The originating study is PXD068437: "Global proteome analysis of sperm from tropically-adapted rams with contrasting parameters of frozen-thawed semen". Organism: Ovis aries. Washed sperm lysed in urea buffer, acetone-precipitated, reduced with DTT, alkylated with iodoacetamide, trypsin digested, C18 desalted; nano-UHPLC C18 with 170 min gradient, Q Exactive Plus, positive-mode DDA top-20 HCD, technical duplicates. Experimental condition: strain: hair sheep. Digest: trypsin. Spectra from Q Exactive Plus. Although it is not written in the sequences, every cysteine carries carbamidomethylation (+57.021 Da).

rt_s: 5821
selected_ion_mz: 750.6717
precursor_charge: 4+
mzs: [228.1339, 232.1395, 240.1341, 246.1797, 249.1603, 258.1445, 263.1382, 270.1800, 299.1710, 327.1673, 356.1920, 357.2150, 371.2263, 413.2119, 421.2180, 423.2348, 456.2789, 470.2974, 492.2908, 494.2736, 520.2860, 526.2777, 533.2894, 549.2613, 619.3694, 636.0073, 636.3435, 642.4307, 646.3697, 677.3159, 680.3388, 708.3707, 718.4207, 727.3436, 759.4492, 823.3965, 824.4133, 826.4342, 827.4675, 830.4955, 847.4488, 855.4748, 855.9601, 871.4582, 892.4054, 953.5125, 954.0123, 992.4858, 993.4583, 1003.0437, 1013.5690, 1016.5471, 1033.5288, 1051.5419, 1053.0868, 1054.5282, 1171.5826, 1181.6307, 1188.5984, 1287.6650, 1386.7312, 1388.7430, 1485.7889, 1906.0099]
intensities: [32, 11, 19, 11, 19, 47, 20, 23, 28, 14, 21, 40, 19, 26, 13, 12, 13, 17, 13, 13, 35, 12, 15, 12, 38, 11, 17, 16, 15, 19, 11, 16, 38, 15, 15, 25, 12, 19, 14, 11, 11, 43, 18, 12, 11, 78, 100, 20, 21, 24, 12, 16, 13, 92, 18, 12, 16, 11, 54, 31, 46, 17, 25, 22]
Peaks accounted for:
246.1797,y2+
826.4342,y8+
1051.5419,y10+
526.2777,y10++
1188.5984,y11+
1287.6650,y12+
1386.7312,y13+
1485.7889,y14+
1906.0099,y18+
953.5125,y18++
636.0073,y18+++
1003.0437,y19++
228.1339,b2+
356.1920,b3+
413.2119,b4+
1033.5288,y10-H2O+
1171.5826,y11-NH3+
240.1341,internal LSG-H2O
258.1445,internal LSG
270.1800,internal GLV
299.1710,internal LQG
357.2150,internal SGLV
371.2263,internal GILS
421.2180,internal PVSH
423.2348,internal VSHV
520.2860,internal PVSHV
636.3435,y18+++ isotope
954.0123,y18++ isotope
Peptide call: NLQGILSGLVVPVSHVVVHPQFSTSGTVK
Chance of being right: 90%
Molecular formula: C136H223N37O39
Monoisotopic mass: 2998.6604 Da
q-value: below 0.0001
Protein: Uncharacterized protein (LOC101115659, A0AC11CN50)
Neutral mass: 2998.658 Da
Residues whose order the peaks leave open: N1-L2, I5-V10, P12-H15, P20-Q21, F22-T27, V28-K29